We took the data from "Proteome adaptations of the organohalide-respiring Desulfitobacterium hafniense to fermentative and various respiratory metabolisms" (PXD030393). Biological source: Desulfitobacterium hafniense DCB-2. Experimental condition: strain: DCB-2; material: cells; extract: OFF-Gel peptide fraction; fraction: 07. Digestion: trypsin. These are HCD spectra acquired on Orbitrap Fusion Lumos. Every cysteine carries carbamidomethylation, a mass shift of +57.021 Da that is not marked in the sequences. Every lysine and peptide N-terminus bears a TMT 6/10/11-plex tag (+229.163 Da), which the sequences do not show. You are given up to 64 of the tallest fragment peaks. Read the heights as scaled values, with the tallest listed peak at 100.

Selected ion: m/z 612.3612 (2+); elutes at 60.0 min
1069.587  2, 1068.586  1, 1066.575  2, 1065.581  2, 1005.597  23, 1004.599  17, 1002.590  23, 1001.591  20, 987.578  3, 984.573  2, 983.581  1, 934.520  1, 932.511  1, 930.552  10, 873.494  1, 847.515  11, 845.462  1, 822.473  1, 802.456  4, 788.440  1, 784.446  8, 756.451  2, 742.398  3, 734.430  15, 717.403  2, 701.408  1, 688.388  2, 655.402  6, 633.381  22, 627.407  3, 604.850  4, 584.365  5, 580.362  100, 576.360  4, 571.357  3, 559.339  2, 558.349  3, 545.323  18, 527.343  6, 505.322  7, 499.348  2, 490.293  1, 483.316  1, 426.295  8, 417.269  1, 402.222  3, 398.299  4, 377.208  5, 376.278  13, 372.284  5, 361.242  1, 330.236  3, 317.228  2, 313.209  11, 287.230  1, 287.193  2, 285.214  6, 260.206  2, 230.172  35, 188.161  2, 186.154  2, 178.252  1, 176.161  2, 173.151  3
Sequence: M[Oxidation]LTGAEK [almost certain, 99%]
Modified residues: oxidation on M1
Molecular formula: C47[13C]8H96N10[15N]2O16S
Precursor mass error: +6.6 ppm
Matched intensity: 54%
Bond coverage: 6 of 6
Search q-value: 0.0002
Protein match: DUF1858 domain-containing protein (Dhaf_1071, B8FZQ7)
Assigned peaks: [(230.17, "tag ion"), (376.28, "y1"), (377.21, "b1"), (426.30, "b2-CH4SO"), (490.29, "b2"), (505.32, "y2"), (527.34, "b3-CH4SO"), (558.35, "y3-H2O"), (559.34, "y3-NH3"), (576.36, "y3"), (580.36, "prec-CH4SO^2"), (584.37, "b4-CH4SO"), (633.38, "y4"), (655.40, "b5-CH4SO"), (717.40, "y5-NH3"), (734.43, "y5"), (784.45, "b6-CH4SO"), (847.52, "y6")]